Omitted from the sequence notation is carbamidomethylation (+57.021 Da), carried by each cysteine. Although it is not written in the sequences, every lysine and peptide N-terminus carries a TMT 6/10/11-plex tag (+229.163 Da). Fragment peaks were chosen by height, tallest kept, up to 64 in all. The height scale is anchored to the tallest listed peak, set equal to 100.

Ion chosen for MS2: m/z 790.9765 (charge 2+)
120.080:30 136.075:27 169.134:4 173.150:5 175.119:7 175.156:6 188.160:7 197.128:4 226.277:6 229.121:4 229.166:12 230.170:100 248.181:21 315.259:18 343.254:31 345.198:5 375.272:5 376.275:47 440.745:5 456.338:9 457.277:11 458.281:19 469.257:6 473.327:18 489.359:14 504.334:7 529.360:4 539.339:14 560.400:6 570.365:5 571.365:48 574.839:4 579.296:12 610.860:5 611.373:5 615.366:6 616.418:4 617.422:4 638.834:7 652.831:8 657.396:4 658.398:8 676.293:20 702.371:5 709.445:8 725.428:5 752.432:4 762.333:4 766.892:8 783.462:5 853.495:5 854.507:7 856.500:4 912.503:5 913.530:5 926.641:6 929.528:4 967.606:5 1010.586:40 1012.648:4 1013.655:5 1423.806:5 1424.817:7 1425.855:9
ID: LIDPGFGIYK
Conf.: high, 99%
Other contenders: none close
Modifications: only the fixed ones; Molecular formula: C71[13C]8H123N13[15N]2O18; Error: +0.3 ppm; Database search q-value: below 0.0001; Protein's organism: Homo sapiens; Observed mass: 1579.938 Da; Residues the ladder does not order: G5-F6
Fragment ions: 120.080 is imm F, 136.075 is imm Y, 230.170 is cleaved tag, 315.259 is a1, 343.254 is b1, 376.275 is y1, 456.338 is b2, 539.339 is y2, 571.365 is b3, 709.445 is y4, 913.530 is y6, 929.528 is b7, 1010.586 is y7

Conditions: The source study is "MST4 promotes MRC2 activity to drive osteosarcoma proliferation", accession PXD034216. Origin (species): Homo sapiens. Recorded for this sample: strain: SaOS-2; material: osteosarcoma cells; tmt mix: MST4 overexpression and empty vector control, three replicates each. The proteins were cleaved with trypsin. For these measurements the instrument was Orbitrap Fusion and fragmentation was done by HCD.